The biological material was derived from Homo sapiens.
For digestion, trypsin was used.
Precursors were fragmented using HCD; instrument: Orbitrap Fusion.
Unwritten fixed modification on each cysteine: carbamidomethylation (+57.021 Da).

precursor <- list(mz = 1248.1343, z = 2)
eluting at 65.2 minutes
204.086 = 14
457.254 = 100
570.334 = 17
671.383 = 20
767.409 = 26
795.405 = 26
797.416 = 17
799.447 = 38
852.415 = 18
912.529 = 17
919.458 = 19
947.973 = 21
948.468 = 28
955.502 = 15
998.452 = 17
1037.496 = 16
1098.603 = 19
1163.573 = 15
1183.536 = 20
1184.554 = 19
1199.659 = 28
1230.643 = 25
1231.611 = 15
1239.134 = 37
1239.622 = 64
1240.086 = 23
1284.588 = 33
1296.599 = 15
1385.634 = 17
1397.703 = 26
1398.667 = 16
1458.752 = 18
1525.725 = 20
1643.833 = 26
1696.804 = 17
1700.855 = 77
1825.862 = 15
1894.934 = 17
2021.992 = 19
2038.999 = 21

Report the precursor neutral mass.
2494.254 Da, i.e. (m/z − 1.00728) × 2.

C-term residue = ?
Arginine, R.

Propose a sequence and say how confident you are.
AVTTLDGHGGQCVTWLQTLPQGR
Conf.: very strong, 99%

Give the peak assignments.
457.25 y4+, 570.33 y5+, 671.38 y6+, 767.41 a8+, 795.41 b8+, 799.45 y7+, 852.42 b9+, 912.53 y8+, 919.46 y16++, 947.97 y17++, 948.47 y17++ isotope, 1037.50 b11+, 1098.60 y9+, 1199.66 y10+, 1239.13 parent-H2O++, 1239.62 parent-NH3++, 1296.60 b13+, 1458.75 y12+, 1643.83 y14+, 1696.80 b16+, 1700.86 y15+, 1894.93 y17+, 2021.99 b19-NH3+, 2039.00 b19+

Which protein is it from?
Guanine nucleotide-binding protein subunit beta-like protein 1 (GNB1L, Q9BYB4), residues 59 to 81.

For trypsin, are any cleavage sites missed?
No missed sites.